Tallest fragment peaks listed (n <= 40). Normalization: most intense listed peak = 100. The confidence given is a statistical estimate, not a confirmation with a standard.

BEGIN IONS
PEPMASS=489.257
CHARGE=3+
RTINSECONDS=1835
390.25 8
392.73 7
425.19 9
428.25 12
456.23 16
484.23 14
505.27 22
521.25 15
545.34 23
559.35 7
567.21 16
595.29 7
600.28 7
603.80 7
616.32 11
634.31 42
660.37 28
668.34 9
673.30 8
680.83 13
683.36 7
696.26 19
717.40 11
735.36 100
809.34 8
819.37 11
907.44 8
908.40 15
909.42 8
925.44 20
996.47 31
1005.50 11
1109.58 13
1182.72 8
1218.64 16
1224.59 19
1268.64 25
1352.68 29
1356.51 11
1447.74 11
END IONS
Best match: IKDIAW(+3.99)TEDSKR
Match confidence: fairly confident
Mods: oxidation to kynurenine on W6 | Molecular formula: C63H104N18O22 | Calculated monoisotopic mass: 1464.7573 Da | Intensity explained: 49% | Neutral mass: 1464.749 Da
Matched peaks:
y3	390.25
KDIA internal	428.25
y4	505.27
y10-H2O(2+)	603.80
y5	634.31
y11-NH3(2+)	668.34
y6	735.36
y7-H2O	907.44
y7-NH3	908.40
y7	925.44
y8	996.47
y10	1224.59
y11	1352.68

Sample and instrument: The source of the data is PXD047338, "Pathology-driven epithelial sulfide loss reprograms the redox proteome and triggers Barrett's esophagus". The sample comes from Homo sapiens. The sample: material: esophageal biopsy. The enzyme used for digestion was trypsin. The measurements were made on timsTOF Pro 2.